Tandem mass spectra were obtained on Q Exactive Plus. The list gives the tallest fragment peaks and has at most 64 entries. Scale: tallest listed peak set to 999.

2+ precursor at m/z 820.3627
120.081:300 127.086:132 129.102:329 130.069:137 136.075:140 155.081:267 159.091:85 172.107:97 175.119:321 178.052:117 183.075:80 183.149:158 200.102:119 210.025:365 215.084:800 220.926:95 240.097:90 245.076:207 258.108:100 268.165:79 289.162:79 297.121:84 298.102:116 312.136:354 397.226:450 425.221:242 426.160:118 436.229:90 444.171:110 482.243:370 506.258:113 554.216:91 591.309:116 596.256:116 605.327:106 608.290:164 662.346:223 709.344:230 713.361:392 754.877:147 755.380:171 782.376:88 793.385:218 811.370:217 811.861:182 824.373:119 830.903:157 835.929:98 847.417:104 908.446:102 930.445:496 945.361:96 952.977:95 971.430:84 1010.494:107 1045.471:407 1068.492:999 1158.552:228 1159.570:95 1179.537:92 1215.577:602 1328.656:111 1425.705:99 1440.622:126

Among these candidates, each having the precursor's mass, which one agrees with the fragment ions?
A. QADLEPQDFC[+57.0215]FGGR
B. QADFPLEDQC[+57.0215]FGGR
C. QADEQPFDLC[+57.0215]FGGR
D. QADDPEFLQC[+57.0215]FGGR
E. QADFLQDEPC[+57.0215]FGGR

The answer is C.

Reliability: 99%
Peak labels: 1068.492 (y9) | 175.119 (y1) | 120.081 (imm. F) | 709.344 (y6) | 1440.622 (y12) | 200.102 (b2) | 824.373 (y7) | 426.160 (b4-H2O) | 298.102 (b3-NH3) | 596.256 (y5) | 444.171 (b4) | 172.107 (a2) | 554.216 (b5-H2O) | 436.229 (y4) | 971.430 (y8) | 297.121 (b3-H2O) | 183.075 (b2-NH3) | 289.162 (y3)